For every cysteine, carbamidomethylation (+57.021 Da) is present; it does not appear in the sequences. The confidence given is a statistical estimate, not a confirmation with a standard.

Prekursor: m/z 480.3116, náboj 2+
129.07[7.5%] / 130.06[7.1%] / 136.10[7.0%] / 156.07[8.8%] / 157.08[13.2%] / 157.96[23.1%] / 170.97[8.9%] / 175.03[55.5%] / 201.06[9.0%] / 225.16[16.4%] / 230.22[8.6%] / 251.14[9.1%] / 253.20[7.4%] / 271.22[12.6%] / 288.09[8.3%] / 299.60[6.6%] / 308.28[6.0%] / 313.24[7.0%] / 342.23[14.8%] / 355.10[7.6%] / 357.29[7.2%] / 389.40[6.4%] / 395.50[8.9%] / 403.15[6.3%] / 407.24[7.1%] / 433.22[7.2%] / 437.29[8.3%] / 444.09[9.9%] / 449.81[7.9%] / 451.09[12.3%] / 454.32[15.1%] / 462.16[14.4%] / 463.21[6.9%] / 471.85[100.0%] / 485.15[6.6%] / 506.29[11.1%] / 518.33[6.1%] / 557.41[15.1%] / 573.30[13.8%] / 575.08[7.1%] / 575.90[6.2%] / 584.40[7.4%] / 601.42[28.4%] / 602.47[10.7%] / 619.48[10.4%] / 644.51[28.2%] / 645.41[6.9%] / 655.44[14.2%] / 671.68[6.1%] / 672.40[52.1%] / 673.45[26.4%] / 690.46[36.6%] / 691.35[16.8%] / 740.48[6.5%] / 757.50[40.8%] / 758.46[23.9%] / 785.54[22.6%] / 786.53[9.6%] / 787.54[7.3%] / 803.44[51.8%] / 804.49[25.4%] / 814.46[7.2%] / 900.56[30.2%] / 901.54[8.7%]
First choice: RLALFALR [secure, 99%]
Modified residues: none
Molecular formula: C45H78N14O9
Calculated mass: 958.6076 Da
Share of listed intensity explained: 43%
Bond coverage: 7 of 7
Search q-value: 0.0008
Order not fixed by the main ion series: none
Marked peaks:
  175.03 y1
  672.40 b6
  803.44 y7
  690.46 y6
  601.42 b5
  804.49 y7+i
  785.54 b7
  691.35 y6+i
  454.32 b4
  342.23 y3-NH3
  655.44 b6-NH3
  157.08 y1-H2O
  271.22 y2-NH3
  506.29 y4
  602.47 b5+i
  619.48 y5
  437.29 b4-NH3
  288.09 y2
  129.07 a1
  253.20 b2-NH3
  584.40 b5-NH3
  313.24 a3

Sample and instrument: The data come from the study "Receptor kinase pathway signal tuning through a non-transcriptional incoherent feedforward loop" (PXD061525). Organism: Arabidopsis thaliana. Sample conditions: treatment: CLE45 peptide; material: roots; dose: 20 nM; time: 3 h treatment; extract: anti-GFP immunoprecipitate, gel lane 15-250 kDa. Proteins were digested with trypsin. Acquisition was done on Orbitrap Fusion. Expect fragment mass errors of up to 0.5 m/z.